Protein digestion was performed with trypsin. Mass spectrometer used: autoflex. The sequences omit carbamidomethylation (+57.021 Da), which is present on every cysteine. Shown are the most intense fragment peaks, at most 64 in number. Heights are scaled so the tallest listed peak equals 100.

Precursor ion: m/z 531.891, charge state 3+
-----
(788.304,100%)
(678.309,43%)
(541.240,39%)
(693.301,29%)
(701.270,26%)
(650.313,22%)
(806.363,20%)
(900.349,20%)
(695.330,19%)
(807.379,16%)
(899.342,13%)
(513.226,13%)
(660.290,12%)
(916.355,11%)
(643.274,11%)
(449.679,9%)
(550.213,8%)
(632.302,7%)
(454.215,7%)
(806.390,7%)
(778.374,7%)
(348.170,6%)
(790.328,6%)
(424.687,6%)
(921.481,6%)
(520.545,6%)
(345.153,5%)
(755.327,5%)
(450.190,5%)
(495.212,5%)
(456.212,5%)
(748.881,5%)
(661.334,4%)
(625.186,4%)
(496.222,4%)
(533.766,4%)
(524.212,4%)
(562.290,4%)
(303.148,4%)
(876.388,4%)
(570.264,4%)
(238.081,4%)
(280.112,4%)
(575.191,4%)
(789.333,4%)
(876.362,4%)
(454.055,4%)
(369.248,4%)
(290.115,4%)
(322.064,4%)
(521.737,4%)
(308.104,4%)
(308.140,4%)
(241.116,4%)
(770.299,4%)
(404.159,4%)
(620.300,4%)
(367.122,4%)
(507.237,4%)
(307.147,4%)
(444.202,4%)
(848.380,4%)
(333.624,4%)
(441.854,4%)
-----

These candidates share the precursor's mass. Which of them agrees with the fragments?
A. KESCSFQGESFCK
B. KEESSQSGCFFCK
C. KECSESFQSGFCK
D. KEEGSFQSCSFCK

D
Matched b and y ions stand at 3 for A, 3 for B, 2 for C and 9 for D.

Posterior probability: 99%
Peak assignments: 241.116 is b2-NH3 | 280.112 is FC-CO internal | 290.115 is y2-NH3 | 307.147 is y2 | 308.104 is FC internal | 444.202 is b4 | 449.679 is y7-H2O++ | 454.215 is y3 | 513.226 is b5-H2O | 524.212 is y4-NH3 | 541.240 is y4 | 650.313 is a6 | 660.290 is b6-H2O | 678.309 is b6 | 701.270 is y5 | 770.299 is y6-H2O | 778.374 is a7 | 788.304 is y6 | 789.333 is b7-NH3 | 806.363 is b7 | 876.362 is b8-NH3 | 899.342 is y7-NH3 | 916.355 is y7